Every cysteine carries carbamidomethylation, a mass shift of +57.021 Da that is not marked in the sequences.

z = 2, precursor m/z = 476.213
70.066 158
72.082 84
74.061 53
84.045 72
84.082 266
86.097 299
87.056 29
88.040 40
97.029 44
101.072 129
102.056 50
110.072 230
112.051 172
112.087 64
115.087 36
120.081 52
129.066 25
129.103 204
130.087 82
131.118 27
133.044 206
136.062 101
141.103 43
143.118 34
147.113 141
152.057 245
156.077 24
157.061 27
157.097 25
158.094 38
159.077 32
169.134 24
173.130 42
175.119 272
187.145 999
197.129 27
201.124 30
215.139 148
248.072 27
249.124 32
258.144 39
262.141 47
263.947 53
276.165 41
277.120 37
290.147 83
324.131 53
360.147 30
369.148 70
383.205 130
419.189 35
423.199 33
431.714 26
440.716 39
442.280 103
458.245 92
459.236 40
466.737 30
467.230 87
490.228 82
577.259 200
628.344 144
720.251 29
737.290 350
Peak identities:
  74.061 a1
  84.045 imm E-H2O
  86.097 imm L/I
  88.040 imm D
  102.056 imm E
  112.087 imm R-NH3
  133.044 imm C(cam)
  158.094 y1-NH3
  159.077 int(SA)
  175.119 y1
  187.145 a2
  197.129 b2-H2O
  215.139 b2
  248.072 int(CS)
  290.147 y2
  360.147 y6-H2O++
  369.148 y6++
  419.189 y3
  490.228 y4
  577.259 y5
  737.290 y6
Possible sequences: {"TLCSAEDR": "99%"}
Molecular formula: C36H62N12O16S; Theoretical neutral mass: 950.4127 Da; Share of listed intensity explained: 49%; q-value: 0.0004; Protein match: DENN domain-containing protein 3 (DENND3, A2RUS2); Protein positions: 1172-1179; Neutral mass: 950.411 Da

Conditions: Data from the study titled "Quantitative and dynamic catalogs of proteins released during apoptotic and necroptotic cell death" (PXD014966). Material from Homo sapiens was analysed. Sample details: treatment: vehicle (DMSO); time: 7 h; method: label-free. Protease for the digest: trypsin. Fragmentation = HCD.